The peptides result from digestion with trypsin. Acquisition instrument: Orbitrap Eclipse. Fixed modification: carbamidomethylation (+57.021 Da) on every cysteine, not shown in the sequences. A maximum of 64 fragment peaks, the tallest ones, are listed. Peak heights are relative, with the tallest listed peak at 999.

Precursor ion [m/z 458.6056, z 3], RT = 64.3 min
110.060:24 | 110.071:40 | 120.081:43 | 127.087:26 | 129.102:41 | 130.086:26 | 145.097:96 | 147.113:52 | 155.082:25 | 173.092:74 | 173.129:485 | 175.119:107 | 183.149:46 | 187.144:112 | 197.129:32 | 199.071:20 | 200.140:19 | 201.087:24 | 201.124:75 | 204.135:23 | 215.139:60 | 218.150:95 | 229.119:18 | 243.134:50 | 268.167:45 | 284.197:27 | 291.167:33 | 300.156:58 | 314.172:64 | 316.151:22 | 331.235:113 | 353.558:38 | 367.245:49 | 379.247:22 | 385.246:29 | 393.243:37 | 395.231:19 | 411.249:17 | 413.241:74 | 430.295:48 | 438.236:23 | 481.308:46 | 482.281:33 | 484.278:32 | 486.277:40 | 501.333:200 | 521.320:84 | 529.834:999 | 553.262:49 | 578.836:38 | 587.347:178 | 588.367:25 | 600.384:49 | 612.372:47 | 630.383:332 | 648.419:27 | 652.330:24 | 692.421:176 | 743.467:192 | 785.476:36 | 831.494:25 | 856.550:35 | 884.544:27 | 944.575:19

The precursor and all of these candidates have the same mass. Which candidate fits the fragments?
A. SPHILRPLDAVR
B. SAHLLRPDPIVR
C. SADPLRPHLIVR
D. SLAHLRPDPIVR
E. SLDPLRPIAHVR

The answer is E.

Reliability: 99%
What each peak is: 110.071 imm H; 173.129 a2; 175.119 y1; 201.124 b2; 229.119 int. LD; 316.151 b3; 353.558 y9+++; 367.245 int. PLR; 411.249 y3; 481.308 y8++; 482.281 y4; 521.320 y9-NH3++; 529.834 y9++; 578.836 y10-NH3++; 587.347 y10++; 648.419 int. PLRPIA; 692.421 y6; 831.494 y7-NH3; 944.575 y8-NH3
Another precursor seems to contribute: NAIHSSIVDFSGK/3 at m/z 458.91, with 147.113 y1; 204.135 y2; 291.167 y3; 438.236 y4; 553.262 y5; 652.330 y6